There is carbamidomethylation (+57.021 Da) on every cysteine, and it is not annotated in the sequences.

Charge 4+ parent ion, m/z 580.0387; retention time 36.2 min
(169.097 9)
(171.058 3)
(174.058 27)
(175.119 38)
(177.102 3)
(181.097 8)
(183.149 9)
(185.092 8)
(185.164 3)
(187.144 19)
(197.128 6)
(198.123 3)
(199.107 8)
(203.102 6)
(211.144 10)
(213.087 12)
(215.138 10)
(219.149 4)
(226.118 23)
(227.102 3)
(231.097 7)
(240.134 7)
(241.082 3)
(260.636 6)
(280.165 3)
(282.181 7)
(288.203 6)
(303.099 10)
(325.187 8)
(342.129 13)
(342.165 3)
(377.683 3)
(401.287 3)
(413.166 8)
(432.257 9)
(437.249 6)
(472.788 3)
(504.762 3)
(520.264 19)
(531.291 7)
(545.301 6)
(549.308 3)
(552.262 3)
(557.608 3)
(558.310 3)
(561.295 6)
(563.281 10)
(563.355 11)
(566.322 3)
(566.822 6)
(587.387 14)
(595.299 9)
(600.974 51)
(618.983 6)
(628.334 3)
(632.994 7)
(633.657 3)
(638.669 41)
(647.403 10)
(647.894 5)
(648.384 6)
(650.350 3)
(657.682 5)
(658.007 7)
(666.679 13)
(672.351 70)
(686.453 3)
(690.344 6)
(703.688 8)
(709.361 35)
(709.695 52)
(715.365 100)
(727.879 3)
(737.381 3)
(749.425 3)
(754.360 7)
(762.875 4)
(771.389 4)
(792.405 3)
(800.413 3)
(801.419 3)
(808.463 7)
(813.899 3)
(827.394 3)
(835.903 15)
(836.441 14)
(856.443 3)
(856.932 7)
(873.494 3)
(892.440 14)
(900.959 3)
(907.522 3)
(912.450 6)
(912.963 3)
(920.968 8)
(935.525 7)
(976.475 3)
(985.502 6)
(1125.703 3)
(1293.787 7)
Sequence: (+42.01)-METILEQQRRYHEEKER (0.99)
Elemental formula: C97H157N31O33S | Error: -1.0 ppm | Matched intensity: 48% | Protein match: Splicing factor 3A subunit 3 (SF3A3, Q12874) | Location: 1-17 | Organism: Homo sapiens | Measured neutral mass: 2316.126 Da
What each peak is:
175.119,y1
432.257,y3
561.295,y4
690.344,y5
827.394,y6
520.264,y11 3+
563.281,y12 3+
900.959,y13 2+
600.974,y13 3+
638.669,y14 3+
672.351,y15 3+
715.365,y16 3+
174.058,b1
303.099,b2
771.389,y11-NH3 2+
835.903,y12-NH3 2+
892.440,y13-NH3 2+
187.144,internal-TI-CO
197.128,internal-TI-H2O
203.102,internal-ET-CO
213.087,internal-ET-H2O
215.138,internal-TI
231.097,internal-ET

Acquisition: Species sampled: Homo sapiens. Sample conditions: clinical group: rheumatoid arthritis; material: CD14+ monocytes; method: LC-MS/MS Q Exactive. Cleavage enzyme: trypsin. Fragment ions were generated by HCD.